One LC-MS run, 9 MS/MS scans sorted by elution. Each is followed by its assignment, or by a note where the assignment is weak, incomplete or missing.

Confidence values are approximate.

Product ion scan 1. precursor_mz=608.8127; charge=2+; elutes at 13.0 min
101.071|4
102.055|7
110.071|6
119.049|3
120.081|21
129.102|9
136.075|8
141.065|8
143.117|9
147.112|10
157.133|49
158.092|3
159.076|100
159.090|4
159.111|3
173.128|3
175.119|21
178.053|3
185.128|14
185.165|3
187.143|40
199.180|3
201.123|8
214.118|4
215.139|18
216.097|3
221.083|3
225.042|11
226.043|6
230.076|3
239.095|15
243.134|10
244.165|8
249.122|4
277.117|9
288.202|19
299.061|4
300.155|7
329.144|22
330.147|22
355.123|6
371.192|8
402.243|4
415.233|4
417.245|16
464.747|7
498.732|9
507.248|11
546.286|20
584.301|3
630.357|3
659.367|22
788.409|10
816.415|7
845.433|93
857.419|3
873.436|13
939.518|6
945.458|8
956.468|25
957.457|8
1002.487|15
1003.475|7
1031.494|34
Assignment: TLEGE[Carbamidomethyl]IDNLR
ID confidence: more likely than not
Alternatives: TLEGEID[Carbamidomethyl]NLR [less likely]
The doubt is over which residue is modified.
Annotated peaks for the first candidate: {"Imm-E": 102.055, "y1-17": 158.092, "y1": 175.119, "a2": 187.143, "b2": 215.139, "y2": 288.202, "y3": 402.243, "y5": 630.357, "y6": 816.415, "y7": 873.436, "y8": 1002.487}

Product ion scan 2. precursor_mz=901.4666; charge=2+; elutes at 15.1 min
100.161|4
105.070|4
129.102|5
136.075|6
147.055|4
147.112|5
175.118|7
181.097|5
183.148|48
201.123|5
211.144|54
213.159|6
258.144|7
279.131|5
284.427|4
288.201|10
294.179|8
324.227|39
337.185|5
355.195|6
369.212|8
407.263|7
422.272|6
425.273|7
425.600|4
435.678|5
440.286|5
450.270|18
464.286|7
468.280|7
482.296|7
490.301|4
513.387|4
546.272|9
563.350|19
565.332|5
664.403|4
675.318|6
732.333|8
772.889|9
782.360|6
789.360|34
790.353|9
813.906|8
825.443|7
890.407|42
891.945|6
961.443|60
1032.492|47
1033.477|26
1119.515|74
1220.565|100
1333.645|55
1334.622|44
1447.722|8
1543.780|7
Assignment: VGTPILTSAATGGEAGGWR with an M+1 precursor
ID confidence: almost certain
Alternatives: n/a
Modifications: none
Explained intensity: 75%
Backbone bonds with an ion: 13 of 18
Protein: DUF1683 family protein (DDB_G0287157, Q54KR2)
Annotated peaks: {"a2": 129.102, "y1": 175.118, "internal PI-28": 183.148, "internal PI": 211.144, "b3": 258.144, "internal PIL": 324.227, "b4-18": 337.185, "b4": 355.195, "internal GTPI": 369.212, "internal TPIL": 425.273, "a5": 440.286, "b5-18": 450.270, "b5": 468.280, "y5": 546.272, "b6-18": 563.350, "b7-18": 664.403, "y6": 675.318, "y7": 732.333, "y8": 789.360, "y17-18^2+": 813.906, "y9": 890.407, "y10": 961.443, "y11": 1032.492, "y12": 1119.515, "y13": 1220.565, "y14": 1333.645, "y16": 1543.780}

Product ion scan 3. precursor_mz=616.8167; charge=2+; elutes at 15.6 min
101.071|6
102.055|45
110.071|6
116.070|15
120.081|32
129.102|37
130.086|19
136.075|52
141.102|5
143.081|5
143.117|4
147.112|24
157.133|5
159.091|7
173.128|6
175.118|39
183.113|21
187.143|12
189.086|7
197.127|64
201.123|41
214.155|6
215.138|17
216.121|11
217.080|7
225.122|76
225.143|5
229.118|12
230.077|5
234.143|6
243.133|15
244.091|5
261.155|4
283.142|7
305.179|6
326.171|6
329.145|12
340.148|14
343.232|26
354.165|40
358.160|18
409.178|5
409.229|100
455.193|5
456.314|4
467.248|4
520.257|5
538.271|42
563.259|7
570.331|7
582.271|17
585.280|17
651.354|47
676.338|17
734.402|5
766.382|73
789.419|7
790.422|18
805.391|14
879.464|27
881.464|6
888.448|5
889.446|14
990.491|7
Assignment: EIE[Dehydrated]LDIEPHR
ID confidence: highly likely
Alternatives: n/a
Modifications: dehydration on E3
Explained intensity: 54%
Backbone bonds with an ion: 7 of 9
Protein: WD40 repeat-containing protein (DDB_G0293070, Q54CB5)
Annotated peaks: {"a1": 102.055, "Imm-H": 110.071, "y1": 175.118, "internal LD-28": 201.123, "a2": 215.138, "b2-18": 225.122, "internal LD": 229.118, "b2": 243.133, "a3": 326.171, "internal E[Dehydrated]LD": 340.148, "b3": 354.165, "internal DIE": 358.160, "y3": 409.229, "b4": 467.248, "y4-18": 520.257, "y4": 538.271, "b5": 582.271, "y5": 651.354, "y6": 766.382, "y7": 879.464, "y8": 990.491}

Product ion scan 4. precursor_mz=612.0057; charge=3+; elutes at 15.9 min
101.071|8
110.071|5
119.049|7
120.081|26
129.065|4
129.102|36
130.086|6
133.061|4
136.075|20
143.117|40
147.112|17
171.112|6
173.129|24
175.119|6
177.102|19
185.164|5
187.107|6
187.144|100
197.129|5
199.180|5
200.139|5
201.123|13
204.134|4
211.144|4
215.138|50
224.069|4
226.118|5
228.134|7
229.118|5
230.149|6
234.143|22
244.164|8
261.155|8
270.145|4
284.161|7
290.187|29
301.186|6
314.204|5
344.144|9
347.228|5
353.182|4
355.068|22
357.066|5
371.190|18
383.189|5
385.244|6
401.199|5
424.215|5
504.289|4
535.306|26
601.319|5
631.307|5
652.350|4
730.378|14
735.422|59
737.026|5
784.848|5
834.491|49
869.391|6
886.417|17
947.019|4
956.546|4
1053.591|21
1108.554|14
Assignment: TIVATDGNNLVSISTISK with an M+1 precursor
ID confidence: almost certain
Alternatives: n/a
Modifications: none
Explained intensity: 59%
Backbone bonds with an ion: 11 of 17
Protein: Talin-A (talA, P0CE95)
Annotated peaks: {"y1-18": 129.102, "y1-17": 130.086, "internal VA-28": 143.117, "y1": 147.112, "internal VA": 171.112, "internal SI-28": 173.129, "internal VS": 187.107, "a2": 187.144, "b2-18": 197.129, "internal NL-28": 200.139, "internal SI": 201.123, "b2": 215.138, "internal NL": 228.134, "y2": 234.143, "b3": 314.204, "y3": 347.228, "b4": 385.244, "y5": 535.306, "b6": 601.319, "y7": 735.422, "y8": 834.491, "b9-17": 869.391, "b9": 886.417}

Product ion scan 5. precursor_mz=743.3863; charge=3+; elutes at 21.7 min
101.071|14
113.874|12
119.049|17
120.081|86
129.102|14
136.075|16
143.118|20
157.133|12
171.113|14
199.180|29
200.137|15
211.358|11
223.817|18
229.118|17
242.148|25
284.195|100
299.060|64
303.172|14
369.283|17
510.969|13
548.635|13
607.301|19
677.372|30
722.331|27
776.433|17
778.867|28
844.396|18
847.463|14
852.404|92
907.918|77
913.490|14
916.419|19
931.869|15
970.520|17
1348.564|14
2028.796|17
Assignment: LGLIQFLDDNEH[Carbamidomethyl]VNLFQR
ID confidence: about even
Alternatives: LGLIQFLDDNE[Carbamidomethyl]HVNLFQR [less likely]
The doubt is over which residue is modified.
Annotated peaks for the first candidate: {"Imm-Q": 101.071, "Imm-F": 120.081, "a2": 143.118, "b2": 171.113, "internal LD": 229.118, "internal IQ": 242.148, "b3": 284.195, "y2": 303.172, "y9^2+": 607.301, "y5": 677.372, "y11^2+": 722.331, "y6": 776.433, "y12^2+": 778.867, "y13^2+": 852.404, "y14-17^2+": 907.918, "y14^2+": 916.419, "y7": 970.520}

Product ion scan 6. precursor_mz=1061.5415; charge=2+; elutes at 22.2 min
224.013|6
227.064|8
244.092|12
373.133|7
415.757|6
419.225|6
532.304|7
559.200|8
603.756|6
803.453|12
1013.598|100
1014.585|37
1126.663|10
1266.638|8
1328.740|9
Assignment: DQEDAFSTTIPIGTLLNASK with an M+1 precursor
ID confidence: highly likely
Alternatives: n/a
Modifications: none
Explained intensity: 70%
Backbone bonds with an ion: 8 of 19
Protein: Uncharacterized protein (DG1040, Q75JL4)
Annotated peaks: {"b2-17": 227.064, "b2": 244.092, "b3": 373.133, "y4": 419.225, "y5": 532.304, "b5": 559.200, "y8": 803.453, "y10": 1013.598, "y11": 1126.663}

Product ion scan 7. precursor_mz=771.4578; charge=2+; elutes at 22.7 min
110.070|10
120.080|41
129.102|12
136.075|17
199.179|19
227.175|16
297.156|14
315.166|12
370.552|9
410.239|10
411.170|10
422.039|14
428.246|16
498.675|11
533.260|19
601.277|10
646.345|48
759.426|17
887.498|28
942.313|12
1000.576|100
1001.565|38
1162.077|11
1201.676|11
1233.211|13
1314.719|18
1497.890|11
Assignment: ILNSILQILEQTR with an M+1 precursor
ID confidence: almost certain
Alternatives: n/a
Modifications: none
Explained intensity: 53%
Backbone bonds with an ion: 7 of 12
Protein: Maestro heat-like repeat-containing protein family member 1 (mroh1, Q54F23)
Annotated peaks: {"a2": 199.179, "b2": 227.175, "b4-18": 410.239, "b4": 428.246, "y4": 533.260, "y5": 646.345, "y6": 759.426, "y7": 887.498, "y8": 1000.576, "y11": 1314.719}

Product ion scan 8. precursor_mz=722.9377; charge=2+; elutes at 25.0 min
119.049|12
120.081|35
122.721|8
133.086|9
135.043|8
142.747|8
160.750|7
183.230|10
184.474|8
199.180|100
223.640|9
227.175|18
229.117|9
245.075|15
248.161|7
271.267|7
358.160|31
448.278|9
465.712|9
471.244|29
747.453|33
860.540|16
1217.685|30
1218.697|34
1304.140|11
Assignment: LIDEILSVLSLTK with an M+1 precursor
ID confidence: almost certain
Alternatives: n/a
Modifications: none
Explained intensity: 70%
Backbone bonds with an ion: 6 of 12
Protein: ABC transporter G family member 3 (abcG3, Q8T690)
Annotated peaks: {"a2": 199.180, "b2": 227.175, "internal ID": 229.117, "internal DE": 245.075, "y2": 248.161, "internal IDE": 358.160, "y4": 448.278, "b4": 471.244, "y7": 747.453, "y8": 860.540, "y11": 1217.685, "y11 13C": 1218.697}

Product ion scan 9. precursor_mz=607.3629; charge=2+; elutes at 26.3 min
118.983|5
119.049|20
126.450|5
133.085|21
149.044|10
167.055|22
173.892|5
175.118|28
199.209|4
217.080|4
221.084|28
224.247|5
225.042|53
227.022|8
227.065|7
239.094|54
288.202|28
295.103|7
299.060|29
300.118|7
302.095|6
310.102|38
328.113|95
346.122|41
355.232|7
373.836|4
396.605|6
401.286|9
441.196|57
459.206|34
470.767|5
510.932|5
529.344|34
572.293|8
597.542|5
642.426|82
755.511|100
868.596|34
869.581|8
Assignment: [Formyl]-DTTLLLQLIR
ID confidence: highly likely
Alternatives: n/a
Modifications: formylation on the N-terminus
Explained intensity: 61%
Backbone bonds with an ion: 7 of 9
Protein: Poly [ADP-ribose] polymerase (DDB_G0286613, Q54LJ4)
Annotated peaks: {"y1": 175.118, "a2": 217.080, "b2-18": 227.065, "y2": 288.202, "b3-18": 328.113, "b3": 346.122, "internal LLQ": 355.232, "y3": 401.286, "b4-18": 441.196, "b4": 459.206, "y4": 529.344, "b5": 572.293, "y5": 642.426, "y6": 755.511, "y7": 868.596}

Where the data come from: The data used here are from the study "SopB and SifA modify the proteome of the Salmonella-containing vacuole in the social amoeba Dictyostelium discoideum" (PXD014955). Organisms in this study: Dictyostelium discoideum and Salmonella enterica subsp. enterica serovar Typhimurium str. 14028S. Recorded for this sample: fraction: gel slice 2. The sample was digested using trypsin. Data were collected with HCD fragmentation on Q Exactive.